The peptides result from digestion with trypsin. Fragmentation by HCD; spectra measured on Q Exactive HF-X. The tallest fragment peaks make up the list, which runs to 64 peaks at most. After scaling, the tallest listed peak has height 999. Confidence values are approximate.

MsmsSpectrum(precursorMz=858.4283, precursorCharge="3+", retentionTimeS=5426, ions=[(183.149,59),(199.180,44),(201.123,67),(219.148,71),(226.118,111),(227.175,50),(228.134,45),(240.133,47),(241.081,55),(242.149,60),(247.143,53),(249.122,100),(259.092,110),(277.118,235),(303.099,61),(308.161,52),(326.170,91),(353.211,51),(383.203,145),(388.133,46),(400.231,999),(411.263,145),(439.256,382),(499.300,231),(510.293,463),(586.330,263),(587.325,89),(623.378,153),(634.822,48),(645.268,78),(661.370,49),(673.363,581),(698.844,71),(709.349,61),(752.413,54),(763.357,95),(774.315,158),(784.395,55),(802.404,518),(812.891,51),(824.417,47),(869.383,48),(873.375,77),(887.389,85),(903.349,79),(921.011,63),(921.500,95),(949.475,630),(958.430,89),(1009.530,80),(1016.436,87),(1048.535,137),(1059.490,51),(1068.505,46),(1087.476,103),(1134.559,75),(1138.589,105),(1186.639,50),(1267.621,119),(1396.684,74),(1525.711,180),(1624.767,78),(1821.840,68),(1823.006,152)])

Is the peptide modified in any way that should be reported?
Yes, the peptide is modified: cyclisation to pyroglutamate on the N-terminus.

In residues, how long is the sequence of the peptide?
Residues: 22.

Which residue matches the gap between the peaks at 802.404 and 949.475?
A gap of 147.071 fits phenylalanine (F), residue mass 147.068.

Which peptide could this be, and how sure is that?
- [Gln->pyro-Glu]-QTLLALEKEEEEEVFESSVPQR - near certain

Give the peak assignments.
400.231 → y3
499.300 → y4
586.330 → y5
673.363 → y6
802.404 → y7
949.475 → y8
1048.535 → y9
1821.840 → y15
326.170 → b3
439.256 → b4
510.293 → b5
623.378 → b6
752.413 → b7
1138.589 → b10
1267.621 → b11
1396.684 → b12
698.844 → b12++
1525.711 → b13
763.357 → b13++
1624.767 → b14
812.891 → b14++
383.203 → y3-NH3
784.395 → y7-H2O
1059.490 → y18-NH3++
308.161 → b3-H2O
199.180 → internal-LL-CO
219.148 → internal-VF-CO
226.118 → internal-PQ
227.175 → internal-LL
241.081 → internal-EE-H2O
247.143 → internal-VF
249.122 → internal-FE-CO
259.092 → internal-EE
277.118 → internal-FE
388.133 → internal-EEE

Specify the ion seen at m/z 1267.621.
What appears at m/z 1267.621 is b11, namely the first 11 residues (QTLLALEKEEE), charge 1+.